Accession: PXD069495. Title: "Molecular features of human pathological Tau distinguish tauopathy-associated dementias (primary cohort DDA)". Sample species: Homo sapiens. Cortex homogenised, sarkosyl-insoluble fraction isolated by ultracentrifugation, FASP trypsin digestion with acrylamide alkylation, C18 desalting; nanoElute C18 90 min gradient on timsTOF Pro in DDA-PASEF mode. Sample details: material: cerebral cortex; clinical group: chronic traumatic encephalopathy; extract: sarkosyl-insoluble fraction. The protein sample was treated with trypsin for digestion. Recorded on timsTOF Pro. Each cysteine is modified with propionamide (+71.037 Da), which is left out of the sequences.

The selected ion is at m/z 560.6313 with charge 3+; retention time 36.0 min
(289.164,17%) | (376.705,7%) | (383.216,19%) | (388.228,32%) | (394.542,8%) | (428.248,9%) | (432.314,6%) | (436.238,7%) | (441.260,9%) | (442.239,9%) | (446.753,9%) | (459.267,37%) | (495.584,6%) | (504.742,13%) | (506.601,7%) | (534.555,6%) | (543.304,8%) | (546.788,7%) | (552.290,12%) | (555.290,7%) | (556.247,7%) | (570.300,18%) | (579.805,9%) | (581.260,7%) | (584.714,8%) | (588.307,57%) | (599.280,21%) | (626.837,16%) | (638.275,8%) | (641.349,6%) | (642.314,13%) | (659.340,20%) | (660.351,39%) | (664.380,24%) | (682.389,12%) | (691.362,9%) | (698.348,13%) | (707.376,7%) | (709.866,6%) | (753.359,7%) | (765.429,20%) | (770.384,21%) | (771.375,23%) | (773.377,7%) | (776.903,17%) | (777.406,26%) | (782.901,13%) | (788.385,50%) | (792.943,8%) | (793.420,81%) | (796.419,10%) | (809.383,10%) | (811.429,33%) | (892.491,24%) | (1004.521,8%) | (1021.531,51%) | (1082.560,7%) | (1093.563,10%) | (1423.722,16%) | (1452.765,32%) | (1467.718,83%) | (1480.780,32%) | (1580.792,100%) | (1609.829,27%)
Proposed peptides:
- SNTTALAEFGKYIHK: 85%
Error: +2.5 ppm; Protein: N-fatty-acyl-amino acid synthase/hydrolase PM20D1 (PM20D1, Q6GTS8); Location: 71-85; Residues the ladder does not order: S1-L6, F9-Y12, I13-K15
Ion assignments:
b6 588.307
y8 1021.531
b8 788.385
y7 892.491
b7 659.340
b12++ 642.314
y7++ 446.753
y8-NH3 1004.521
y9++ 546.788